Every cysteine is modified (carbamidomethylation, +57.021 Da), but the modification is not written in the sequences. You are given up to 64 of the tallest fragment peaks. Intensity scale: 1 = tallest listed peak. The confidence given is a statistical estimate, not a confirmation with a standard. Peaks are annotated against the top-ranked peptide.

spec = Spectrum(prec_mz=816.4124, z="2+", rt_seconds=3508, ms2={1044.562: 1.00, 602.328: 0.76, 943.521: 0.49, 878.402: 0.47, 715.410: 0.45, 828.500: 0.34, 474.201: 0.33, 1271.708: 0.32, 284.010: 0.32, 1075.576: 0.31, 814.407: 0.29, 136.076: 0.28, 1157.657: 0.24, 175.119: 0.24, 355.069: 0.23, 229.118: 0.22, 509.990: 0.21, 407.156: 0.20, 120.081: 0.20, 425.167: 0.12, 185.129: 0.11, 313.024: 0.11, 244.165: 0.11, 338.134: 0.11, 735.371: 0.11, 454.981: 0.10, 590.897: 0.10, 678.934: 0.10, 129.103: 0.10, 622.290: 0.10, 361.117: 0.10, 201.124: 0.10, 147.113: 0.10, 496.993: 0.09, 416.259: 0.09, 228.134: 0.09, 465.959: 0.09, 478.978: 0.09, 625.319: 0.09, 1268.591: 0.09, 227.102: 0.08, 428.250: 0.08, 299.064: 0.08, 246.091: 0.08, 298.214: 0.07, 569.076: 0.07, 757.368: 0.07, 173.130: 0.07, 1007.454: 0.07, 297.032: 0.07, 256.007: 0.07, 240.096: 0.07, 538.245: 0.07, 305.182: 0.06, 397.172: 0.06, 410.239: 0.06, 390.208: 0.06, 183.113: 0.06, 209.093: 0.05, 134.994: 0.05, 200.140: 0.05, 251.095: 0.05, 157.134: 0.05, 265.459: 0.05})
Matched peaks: 175.119: y1; 200.140: internal-NL-CO; 201.124: a2; 228.134: internal-NL; 229.118: b2; 246.091: internal-MN; 361.117: internal-DMN; 416.259: y3; 474.201: b4; 602.328: y5; 715.410: y6; 828.500: y7; 943.521: y8; 1044.562: y9; 1157.657: y10; 1271.708: y11
Interpretation: IDMNLTDLLGELQR isolated at M+1 - 85%
Elemental formula: C69H119N19O24S
Theoretical neutral mass: 1629.8396 Da
Explained intensity: 46%
Backbone bonds with an ion: 10 of 13
Residues whose order the peaks leave open: I1-D2, G10-E11, L12-Q13

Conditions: The biological source of the sample is Homo sapiens. The digestion used trypsin. How were the ions fragmented? By HCD.